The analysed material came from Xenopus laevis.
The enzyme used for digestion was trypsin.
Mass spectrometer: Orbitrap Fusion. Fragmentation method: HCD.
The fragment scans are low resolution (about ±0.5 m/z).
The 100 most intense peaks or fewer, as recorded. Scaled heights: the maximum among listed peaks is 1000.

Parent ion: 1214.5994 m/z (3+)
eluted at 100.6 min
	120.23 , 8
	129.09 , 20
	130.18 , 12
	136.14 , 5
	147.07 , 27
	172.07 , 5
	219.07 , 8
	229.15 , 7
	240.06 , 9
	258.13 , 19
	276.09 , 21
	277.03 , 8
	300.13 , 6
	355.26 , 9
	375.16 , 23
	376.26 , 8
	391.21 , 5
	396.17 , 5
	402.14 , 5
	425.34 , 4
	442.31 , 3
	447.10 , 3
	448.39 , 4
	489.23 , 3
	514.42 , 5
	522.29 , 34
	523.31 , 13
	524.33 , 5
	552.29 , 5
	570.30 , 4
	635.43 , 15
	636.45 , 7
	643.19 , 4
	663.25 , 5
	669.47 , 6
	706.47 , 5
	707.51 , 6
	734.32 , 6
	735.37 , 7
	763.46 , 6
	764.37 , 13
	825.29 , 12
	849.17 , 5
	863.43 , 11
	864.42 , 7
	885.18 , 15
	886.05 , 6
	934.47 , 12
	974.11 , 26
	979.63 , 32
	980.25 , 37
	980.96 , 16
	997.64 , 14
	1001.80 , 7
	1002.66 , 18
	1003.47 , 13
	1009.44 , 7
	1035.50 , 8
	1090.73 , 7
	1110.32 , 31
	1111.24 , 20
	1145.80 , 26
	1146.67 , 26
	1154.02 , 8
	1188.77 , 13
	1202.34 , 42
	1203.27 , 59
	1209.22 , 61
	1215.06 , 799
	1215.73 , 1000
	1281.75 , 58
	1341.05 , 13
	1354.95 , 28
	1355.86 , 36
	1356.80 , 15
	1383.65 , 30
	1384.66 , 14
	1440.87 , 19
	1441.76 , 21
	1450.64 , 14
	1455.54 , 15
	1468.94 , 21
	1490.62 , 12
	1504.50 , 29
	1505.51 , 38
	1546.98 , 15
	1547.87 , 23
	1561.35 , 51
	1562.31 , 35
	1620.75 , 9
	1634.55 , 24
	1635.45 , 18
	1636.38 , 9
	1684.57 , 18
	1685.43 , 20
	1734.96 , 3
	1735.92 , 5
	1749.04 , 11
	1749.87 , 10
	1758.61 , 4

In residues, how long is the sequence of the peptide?
32 amino acid residues.

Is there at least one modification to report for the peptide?
No, none.

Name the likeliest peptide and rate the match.
VVRSYEELEENYTRAYSEALSAFGNGALFVEK 0.99

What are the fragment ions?
y1	147.07
y2	276.09
y3	375.16
y4	522.29
y5	635.43
y6	706.47
y7	763.46
y9	934.47
b3	355.26
b4	442.31
b6	734.32
b7	863.43
b8++	489.23
b14++	885.18
b16++	1001.80
b18++	1110.32
b19++	1145.80
b19+++	764.37
b20++	1202.34
b23++	1354.95
b24++	1383.65
b26++	1468.94
b26+++	979.63
b27++	1504.50
b29++	1634.55
y1-H2O	129.09
b4-NH3	425.34
imm F	120.23
imm Y	136.14
y3 isotope	376.26
y4 isotope	523.31
y5 isotope	636.45
b7 isotope	864.42

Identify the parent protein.
Pyruvate carboxylase (LOC108715122, A0A1L8GCZ4), residues 206 to 237; it is shared, with other genes numbering 1.